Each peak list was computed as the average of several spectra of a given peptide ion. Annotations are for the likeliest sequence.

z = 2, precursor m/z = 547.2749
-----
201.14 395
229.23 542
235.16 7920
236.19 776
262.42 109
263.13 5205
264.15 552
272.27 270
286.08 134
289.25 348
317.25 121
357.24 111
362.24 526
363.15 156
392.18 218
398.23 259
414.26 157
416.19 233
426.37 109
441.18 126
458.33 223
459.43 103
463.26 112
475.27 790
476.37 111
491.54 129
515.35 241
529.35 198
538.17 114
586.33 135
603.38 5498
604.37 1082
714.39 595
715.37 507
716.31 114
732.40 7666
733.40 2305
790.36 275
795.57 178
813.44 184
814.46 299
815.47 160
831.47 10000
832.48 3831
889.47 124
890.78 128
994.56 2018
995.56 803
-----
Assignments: y2 +NR 289.25, y3 +W 475.27, y5 +GA 603.38, y6 +E 732.40, y7 +V 831.47, y7 2+ 416.19, y8 +Y 994.56, b2 +VY 263.13, b3 +V 362.24, y2-NH3 272.27, y3-NH3 458.33, y6-H2O 714.39, y7-NH3 814.46, a2 235.16, b3 M+1 363.15, y3 M+1 476.37, y5 M+1 604.37, y6 M+1 733.40, y7-NH3 M+1 815.47, y7 M+1 832.48, y8 M+1 995.56
Putative IDs:
  VYVEGAWNR, near certain
PTMs: none
Chemical formula: C50H72N14O14
Calculated mass: 1092.5352 Da
Explained intensity: 89%
Bonds covered: 6 of 8
From protein: Protease 7 (ompT, P09169)
Protein positions: 267-275
Organism: Escherichia coli
Order taken from the database: G5-A6, N8-R9

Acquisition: The sample comes from Escherichia coli. For these spectra the fragmentation method was HCD. MS2 resolution: low (0.5 m/z tolerance).